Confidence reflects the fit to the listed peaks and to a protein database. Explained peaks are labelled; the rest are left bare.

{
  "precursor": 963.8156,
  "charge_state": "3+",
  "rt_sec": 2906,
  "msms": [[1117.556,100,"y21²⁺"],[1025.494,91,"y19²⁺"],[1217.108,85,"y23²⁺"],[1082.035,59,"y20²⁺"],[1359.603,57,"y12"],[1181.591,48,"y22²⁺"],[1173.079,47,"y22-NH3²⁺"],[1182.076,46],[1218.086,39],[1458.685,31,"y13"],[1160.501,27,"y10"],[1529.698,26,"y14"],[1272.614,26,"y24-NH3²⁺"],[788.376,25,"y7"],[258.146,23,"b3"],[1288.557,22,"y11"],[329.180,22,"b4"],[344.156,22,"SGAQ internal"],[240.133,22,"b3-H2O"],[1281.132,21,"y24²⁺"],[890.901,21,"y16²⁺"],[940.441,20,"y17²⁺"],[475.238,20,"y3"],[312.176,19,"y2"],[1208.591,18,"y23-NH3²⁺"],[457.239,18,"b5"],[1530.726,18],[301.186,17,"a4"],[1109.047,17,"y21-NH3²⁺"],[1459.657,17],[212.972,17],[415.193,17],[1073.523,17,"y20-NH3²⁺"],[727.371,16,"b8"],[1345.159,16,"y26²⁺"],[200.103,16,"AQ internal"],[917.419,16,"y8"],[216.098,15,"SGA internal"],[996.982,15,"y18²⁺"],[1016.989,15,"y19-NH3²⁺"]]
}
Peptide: LSGAQAQALGLVNHAVAQNEEGNAAYHR
Posterior probability: 0.99
Modified residues: none
Molecular formula: C122H193N41O41
Protein match: Enoyl-CoA hydratase domain-containing protein 2, mitochondrial (ECHDC2, Q2TBT3)
Species: Bos taurus
Measured neutral mass: 2888.425 Da
Order not shown by the fragments: L1-S2, N13-H14, N19-E20, G22-A25, H27-R28

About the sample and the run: Sampled organism(s): Bos taurus. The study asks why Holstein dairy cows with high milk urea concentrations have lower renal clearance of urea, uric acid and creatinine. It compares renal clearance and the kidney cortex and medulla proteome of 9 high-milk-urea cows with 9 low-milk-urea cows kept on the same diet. Conditions of this sample: strain: German Holstein; material: kidney cortex and medulla; medium: total mixed ration, 15% crude protein. Enzyme used for proteolysis: trypsin. Acquisition instrument: Q Exactive HF.